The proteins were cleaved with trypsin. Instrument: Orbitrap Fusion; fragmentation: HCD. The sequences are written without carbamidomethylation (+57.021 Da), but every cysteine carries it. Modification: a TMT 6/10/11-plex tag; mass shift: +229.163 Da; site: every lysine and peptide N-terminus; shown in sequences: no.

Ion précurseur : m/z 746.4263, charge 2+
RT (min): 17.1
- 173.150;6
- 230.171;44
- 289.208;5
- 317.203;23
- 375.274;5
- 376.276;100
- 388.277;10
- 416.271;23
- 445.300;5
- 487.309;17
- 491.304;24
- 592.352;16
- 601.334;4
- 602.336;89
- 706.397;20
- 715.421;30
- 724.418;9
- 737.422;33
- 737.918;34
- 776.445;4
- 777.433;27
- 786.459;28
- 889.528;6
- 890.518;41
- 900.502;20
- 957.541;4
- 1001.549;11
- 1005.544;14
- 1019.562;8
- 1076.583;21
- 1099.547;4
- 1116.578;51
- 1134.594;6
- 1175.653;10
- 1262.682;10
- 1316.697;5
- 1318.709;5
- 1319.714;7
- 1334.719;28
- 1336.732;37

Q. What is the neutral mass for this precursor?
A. Multiplying (m/z − 1.00728) by 2 gives a neutral mass of 1490.838 Da.

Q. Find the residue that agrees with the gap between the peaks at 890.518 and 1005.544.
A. Gap: 115.026 | Match: aspartate (D) | Residue mass: 115.027

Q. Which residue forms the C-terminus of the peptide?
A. It is lysine (K).

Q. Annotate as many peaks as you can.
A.
376.276: y1
491.304: y2
592.352: y3
706.397: y4
777.433: y5
890.518: y6
1005.544: y7
1076.583: y8
1175.653: y9
317.203: b1
416.271: b2
487.309: b3
602.336: b4
715.421: b5
786.459: b6
900.502: b7
1001.549: b8
1116.578: b9
1099.547: b9-NH3
289.208: a1
388.277: a2
737.422: p-H2O 2+
737.918: p-NH3 2+
230.171: whole tag

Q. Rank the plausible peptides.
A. SVADLANTN(+0.98)K
Chance of being right: 0.99

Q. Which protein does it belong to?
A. Uncharacterized protein (CHLRE_18g750047v5, A0A2K3CNK7), residues 4230 to 4239 (not unique: other genes encoding it, 3).

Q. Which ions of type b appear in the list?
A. b1, b2, b3, b4, b5, b6, b7, b8 and b9.

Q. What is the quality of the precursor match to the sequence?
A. Error in ppm: +2.3 (calculated m/z 746.4246).